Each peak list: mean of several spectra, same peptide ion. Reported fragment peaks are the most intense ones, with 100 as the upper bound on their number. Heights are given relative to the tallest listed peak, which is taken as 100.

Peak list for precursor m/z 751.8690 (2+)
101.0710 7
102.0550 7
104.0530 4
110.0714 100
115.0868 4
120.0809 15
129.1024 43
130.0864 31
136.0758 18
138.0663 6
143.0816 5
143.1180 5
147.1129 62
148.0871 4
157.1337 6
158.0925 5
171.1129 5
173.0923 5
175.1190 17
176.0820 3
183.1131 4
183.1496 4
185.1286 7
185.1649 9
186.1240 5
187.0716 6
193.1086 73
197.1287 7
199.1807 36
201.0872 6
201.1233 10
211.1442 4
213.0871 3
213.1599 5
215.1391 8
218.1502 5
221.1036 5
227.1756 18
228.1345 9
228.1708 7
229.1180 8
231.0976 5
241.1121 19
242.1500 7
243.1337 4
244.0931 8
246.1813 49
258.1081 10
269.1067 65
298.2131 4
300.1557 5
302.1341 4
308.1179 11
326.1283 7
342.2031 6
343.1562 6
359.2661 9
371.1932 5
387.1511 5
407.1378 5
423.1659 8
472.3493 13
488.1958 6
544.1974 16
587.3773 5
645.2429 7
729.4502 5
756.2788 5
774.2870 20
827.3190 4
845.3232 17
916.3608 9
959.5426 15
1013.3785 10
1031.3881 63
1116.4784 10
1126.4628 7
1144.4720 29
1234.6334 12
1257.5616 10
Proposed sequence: HMGW(+31.99)TEAADLIVK 99%
Mods: dioxidation on W4
Share of listed intensity explained: 76%
Cleavages seen: 11 of 12
Protein: Isocitrate dehydrogenase [NADP] (icd, P08200)
Protein positions: 366-378
Residues whose order the peaks leave open: H1-M2
Explained peaks: imm. E = 102.0550 | imm. M = 104.0530 | imm. H = 110.0714 | internal AA-CO = 115.0868 | y1-H2O = 129.1024 | y1-NH3 = 130.0864 | internal AA = 143.0816 | y1 = 147.1129 | internal EA-CO = 173.0923 | internal IV-CO = 185.1649 | internal AD = 187.0716 | internal LI-CO = 199.1807 | internal EA = 201.0872 | internal DL-CO = 201.1233 | internal TE-H2O = 213.0871 | internal IV = 213.1599 | internal LI = 227.1756 | y2-H2O = 228.1708 | internal DL = 229.1180 | internal TE = 231.0976 | a2 = 241.1121 | y2 = 246.1813 | internal AAD = 258.1081 | b2 = 269.1067 | internal ADL = 300.1557 | internal TEA = 302.1341 | b3-H2O = 308.1179 | b3 = 326.1283 | internal DLI = 342.2031 | y3 = 359.2661 | internal AADL = 371.1932 | internal EAAD = 387.1511 | internal MGW(+31.99) = 407.1378 | b7++ = 423.1659 | y4 = 472.3493 | b4 = 544.1974 | y5 = 587.3773 | b5 = 645.2429 | y7 = 729.4502 | b6-H2O = 756.2788 | b6 = 774.2870 | b7-H2O = 827.3190 | b7 = 845.3232 | b8 = 916.3608 | y9 = 959.5426 | b9-H2O = 1013.3785 | b9 = 1031.3881 | a10 = 1116.4784 | b10-H2O = 1126.4628 | b10 = 1144.4720 | y11 = 1234.6334 | b11 = 1257.5616

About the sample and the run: This one is from Escherichia coli. Acquired with HCD fragmentation.